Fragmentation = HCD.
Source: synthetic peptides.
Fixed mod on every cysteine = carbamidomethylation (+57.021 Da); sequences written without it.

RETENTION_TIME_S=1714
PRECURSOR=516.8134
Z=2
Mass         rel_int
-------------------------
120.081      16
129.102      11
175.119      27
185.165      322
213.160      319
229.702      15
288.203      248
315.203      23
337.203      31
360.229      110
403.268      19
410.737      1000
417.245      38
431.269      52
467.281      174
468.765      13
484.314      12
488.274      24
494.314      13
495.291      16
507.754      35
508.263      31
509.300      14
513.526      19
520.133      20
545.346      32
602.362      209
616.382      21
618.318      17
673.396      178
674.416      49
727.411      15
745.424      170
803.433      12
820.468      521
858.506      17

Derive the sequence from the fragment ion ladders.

The precursor has m/z 516.8134 and charge 2+, which gives a neutral mass of 1031.612 Da.

y series, C-terminal residue first, counted from water plus a proton (19.018):
y1 175.119: +156.101 = R
y2 288.203: +113.084 = L/I
y3 417.245: +129.042 = E
y4 545.346: +128.101 = K
y5 602.362: +57.016 = G
y6 673.396: +71.034 = A
y7 820.468: +147.072 = F
The whole peptide (MH+) lies 212.15 above the last y ion, matching tentatively L/I + V, order unknown

b ions in order from the N-terminus, measured from a proton (1.007):
b2 213.160: +212.153 = tentatively L/I + V, order unknown
b3 360.229: +147.069 = F
b4 431.269: +71.040 = A
b6 616.382: +185.113 = tentatively G + K, order unknown
b7 745.424: +129.042 = E
b8 858.506: +113.082 = L/I
Difference between MH+ less water and the last b ion: 156.10 = R

What the steps support is [212.153 Da]FAGKELR; they leave the rest open. Leu and Ile weigh the same, so both are written L.

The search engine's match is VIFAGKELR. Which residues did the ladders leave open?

212.153 Da is VI, whose residues add up to 212.152.
Calculated mass 1031.613 Da; observed 1031.612 Da.

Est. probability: 99%
What each peak is: 175.12 y1; 288.20 y2; 417.25 y3; 545.35 y4; 602.36 y5; 673.40 y6; 337.20 y6^2; 820.47 y7; 410.74 y7^2; 467.28 y8^2; 213.16 b2; 360.23 b3; 431.27 b4; 616.38 b6; 745.42 b7; 858.51 b8; 727.41 b7-H2O; 185.17 a2; 403.27 a4; 120.08 immonium F